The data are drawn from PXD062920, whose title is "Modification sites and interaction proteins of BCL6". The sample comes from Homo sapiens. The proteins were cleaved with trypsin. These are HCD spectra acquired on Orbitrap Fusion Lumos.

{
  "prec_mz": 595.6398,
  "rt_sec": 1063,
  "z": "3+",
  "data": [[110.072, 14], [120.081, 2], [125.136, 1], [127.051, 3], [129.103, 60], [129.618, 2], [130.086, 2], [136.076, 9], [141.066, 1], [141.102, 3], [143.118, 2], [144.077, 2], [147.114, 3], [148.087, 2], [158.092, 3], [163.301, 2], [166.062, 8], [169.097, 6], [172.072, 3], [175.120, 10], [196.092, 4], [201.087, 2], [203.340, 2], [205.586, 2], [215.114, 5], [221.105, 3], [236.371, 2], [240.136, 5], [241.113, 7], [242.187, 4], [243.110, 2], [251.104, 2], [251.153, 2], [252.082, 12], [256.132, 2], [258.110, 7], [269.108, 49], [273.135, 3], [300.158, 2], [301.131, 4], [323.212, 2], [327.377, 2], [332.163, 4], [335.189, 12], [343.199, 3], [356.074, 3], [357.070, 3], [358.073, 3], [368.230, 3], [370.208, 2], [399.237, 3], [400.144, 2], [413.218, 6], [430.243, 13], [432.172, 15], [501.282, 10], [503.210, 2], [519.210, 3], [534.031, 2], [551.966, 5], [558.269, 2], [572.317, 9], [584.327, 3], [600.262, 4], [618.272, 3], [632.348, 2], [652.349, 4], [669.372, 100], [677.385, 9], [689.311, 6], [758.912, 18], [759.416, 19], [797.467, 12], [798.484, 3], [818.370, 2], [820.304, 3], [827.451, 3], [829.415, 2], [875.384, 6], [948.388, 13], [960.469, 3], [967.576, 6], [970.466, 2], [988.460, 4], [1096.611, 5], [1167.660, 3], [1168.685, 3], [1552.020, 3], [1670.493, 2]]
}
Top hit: MHYSVAEGLKPAAPSAR
Probability correct: 99%
Modified residues: none
Elemental formula: C78H125N23O23S
Calculated mass: 1783.9039 Da
Precursor mass error: -3.6 ppm
Explained intensity: 68%
From protein: B-cell lymphoma 6 protein (BCL6, P41182)
Species: Homo sapiens
Residues whose order the peaks leave open: P14-A16
Marked peaks: 175.120 (y1), 430.243 (y4), 501.282 (y5), 572.317 (y6), 669.372 (y7), 335.189 (y7++), 797.467 (y8), 399.237 (y8++), 967.576 (y10), 1096.611 (y11), 1167.660 (y12), 584.327 (y12++), 677.385 (y14++), 758.912 (y15++), 827.451 (y16++), 551.966 (y16+++), 269.108 (b2), 432.172 (b3), 519.210 (b4), 618.272 (b5), 689.311 (b6), 875.384 (b8), 988.460 (b9), 158.092 (y1-NH3), 413.218 (y4-NH3), 652.349 (y7-NH3), 251.104 (b4-H2O++), 600.262 (b5-H2O), 241.113 (a2), 960.469 (a9), 141.102 (PA-CO internal), 169.097 (PA internal), 201.087 (AE internal), 240.136 (PAA internal), 242.187 (LK internal), 256.132 (APS internal), 258.110 (AEG internal), 273.135 (HY-CO internal), 300.158 (VAE internal), 301.131 (HY internal), 368.230 (KPAA internal), 110.072 (immonium H), 136.076 (immonium Y), 759.416 (y15++ iso1)